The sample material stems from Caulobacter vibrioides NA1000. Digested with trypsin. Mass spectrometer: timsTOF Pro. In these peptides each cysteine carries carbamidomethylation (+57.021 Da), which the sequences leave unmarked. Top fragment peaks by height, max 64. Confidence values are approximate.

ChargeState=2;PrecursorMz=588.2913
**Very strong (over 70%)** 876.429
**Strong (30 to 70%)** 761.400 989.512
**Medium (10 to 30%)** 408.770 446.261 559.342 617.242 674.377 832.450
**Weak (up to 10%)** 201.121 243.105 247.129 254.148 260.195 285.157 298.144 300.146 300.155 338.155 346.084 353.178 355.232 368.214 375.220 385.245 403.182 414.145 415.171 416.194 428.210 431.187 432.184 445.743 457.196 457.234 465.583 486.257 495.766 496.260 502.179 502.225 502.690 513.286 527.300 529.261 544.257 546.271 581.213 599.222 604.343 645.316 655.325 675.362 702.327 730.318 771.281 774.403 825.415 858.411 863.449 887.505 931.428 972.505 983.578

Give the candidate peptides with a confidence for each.
DALDSDIADLK
Match probability: 99%
Competing matches: -

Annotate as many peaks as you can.
y8 876.429 | y7 761.400 | y9 989.512 | b6 617.242 | y5 559.342 | y4 446.261 | y6 674.377 | y8-H2O 858.411 | y3 375.220 | a7 702.327 | y2 260.195 | b3 300.155 | y9-H2O²⁺ 486.257 | b6-H2O 599.222 | y9-NH3 972.505 | b7 730.318

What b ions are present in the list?
b3, b6 and b7.